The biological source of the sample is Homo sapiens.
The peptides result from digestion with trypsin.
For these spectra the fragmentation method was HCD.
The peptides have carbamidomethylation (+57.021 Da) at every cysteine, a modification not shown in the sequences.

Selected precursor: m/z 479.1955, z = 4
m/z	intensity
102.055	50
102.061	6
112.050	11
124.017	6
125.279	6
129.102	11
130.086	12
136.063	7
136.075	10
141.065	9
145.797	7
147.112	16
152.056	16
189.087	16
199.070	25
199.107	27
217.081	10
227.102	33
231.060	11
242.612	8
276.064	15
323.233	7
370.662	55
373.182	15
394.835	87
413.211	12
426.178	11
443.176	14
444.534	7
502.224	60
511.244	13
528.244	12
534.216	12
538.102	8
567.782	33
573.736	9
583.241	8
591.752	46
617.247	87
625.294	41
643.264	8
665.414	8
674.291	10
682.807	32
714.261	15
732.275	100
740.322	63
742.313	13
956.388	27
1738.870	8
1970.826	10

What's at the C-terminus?
K, that is, lysine.

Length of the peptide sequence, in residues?
16 residues.

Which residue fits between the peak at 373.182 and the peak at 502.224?
A gap of 129.042 fits glutamate (E), residue mass 129.043.

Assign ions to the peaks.
| m/z | ion |
|---|---|
| 147.112 | y1 |
| 413.211 | y3 |
| 528.244 | y4 |
| 643.264 | y5 |
| 740.322 | y6 |
| 370.662 | y6++ |
| 956.388 | y8 |
| 591.752 | y10++ |
| 394.835 | y10+++ |
| 373.182 | b3 |
| 502.224 | b4 |
| 617.247 | b5 |
| 732.275 | b6 |
| 129.102 | y1-H2O |
| 130.086 | y1-NH3 |
| 426.178 | y7-H2O++ |
| 534.216 | y9-H2O++ |
| 583.241 | y10-NH3++ |
| 242.612 | b4-H2O++ |
| 714.261 | b6-H2O |
| 189.087 | internal ES-CO |
| 199.070 | internal ES-H2O |
| 199.107 | internal PE-CO |
| 217.081 | internal ES |
| 227.102 | internal PE |
| 231.060 | internal DD |
| 443.176 | internal PESE |
| 102.055 | imm E |

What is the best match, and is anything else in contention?
RESEDDPESEPDDHEK
Probability correct: 99%

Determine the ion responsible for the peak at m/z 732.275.
The peak at m/z 732.275 belongs to b6, i.e. the first 6 residues (RESEDD), charge 1+.

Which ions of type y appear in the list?
y1, y3, y4, y5, y6, y8 and y10.